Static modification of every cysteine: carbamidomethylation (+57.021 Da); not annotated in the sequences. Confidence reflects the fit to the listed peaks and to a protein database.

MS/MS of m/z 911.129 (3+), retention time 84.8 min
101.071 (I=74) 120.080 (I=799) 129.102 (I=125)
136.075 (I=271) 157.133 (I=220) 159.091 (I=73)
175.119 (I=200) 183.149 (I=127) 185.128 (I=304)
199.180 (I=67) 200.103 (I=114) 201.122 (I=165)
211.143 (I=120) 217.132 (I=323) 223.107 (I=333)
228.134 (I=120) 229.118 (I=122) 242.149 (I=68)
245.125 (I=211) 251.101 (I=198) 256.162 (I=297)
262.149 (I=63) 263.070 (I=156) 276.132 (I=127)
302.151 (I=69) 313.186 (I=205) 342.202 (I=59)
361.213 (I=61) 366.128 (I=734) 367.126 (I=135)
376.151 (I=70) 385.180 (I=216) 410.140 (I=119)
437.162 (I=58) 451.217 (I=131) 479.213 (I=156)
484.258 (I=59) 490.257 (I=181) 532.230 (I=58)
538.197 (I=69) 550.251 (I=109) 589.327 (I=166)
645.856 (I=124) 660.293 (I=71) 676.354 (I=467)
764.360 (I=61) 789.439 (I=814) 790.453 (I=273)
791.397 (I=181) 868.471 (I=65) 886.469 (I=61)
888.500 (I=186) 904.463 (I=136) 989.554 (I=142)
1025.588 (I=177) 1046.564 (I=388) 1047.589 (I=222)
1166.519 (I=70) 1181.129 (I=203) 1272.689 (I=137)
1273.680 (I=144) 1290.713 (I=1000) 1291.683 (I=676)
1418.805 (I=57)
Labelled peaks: y_1 175.12, y_2 262.15, y_3 361.21, y_4 490.26, y_5 589.33, y_6 676.35, y_7 789.44, y_8 888.50, y_9 989.55, y_10 1046.56, y_12 1290.71, y_12++ 645.86, b_2 251.10, b_3 366.13, b_4 479.21, b_5 550.25, b_7 791.40, b_8 904.46, b_10 1166.52, y_2-NH3 245.13, y_12-H2O 1272.69, y_12-NH3 1273.68, b_5-H2O 532.23, b_6-H2O 660.29, b_8-H2O 886.47, a_2 223.11, a_4 451.22, int. IA-CO 157.13, int. IA 185.13, int. AQ 200.10, int. TV 201.12, int. DI 229.12, int. QL 242.15, int. DM(ox) 263.07, int. FQ 276.13, int. IAQ 313.19, int. LLD 342.20, int. LDM(ox) 376.15, int. DM(ox)FQ 538.20, imm Q 101.07, imm F 120.08, imm Y 136.08
ID: SYDIAQLLDM(ox)FQPFGTVISVEVSR, 99%
Share of listed intensity explained: 72% | Backbone bonds with an ion: 18 of 23 | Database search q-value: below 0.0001 | Order not fixed by the main ion series: S1-Y2, Q6-L7, D9-M10, F11-Q12, P13-F14

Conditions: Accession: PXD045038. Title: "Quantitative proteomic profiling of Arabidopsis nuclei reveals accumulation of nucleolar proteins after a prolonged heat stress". Sample origin: Arabidopsis thaliana. The study asks how heat stress changes the nuclear proteome of Arabidopsis seedlings. Nuclei were isolated from 15-day-old Col-0 seedlings at 22 °C, after 37 °C for 4 h or 24 h, and after 24 h recovery at 22 °C, with three biological replicates each, and analysed by label-free quantification. Sample conditions: strain: Col-0; material: seedling nuclei; time: 15-day-old seedlings; medium: MS medium with 1% sucrose; extract: nuclear protein extract. Enzymatic digestion was performed using trypsin. Data were collected on Q Exactive Plus.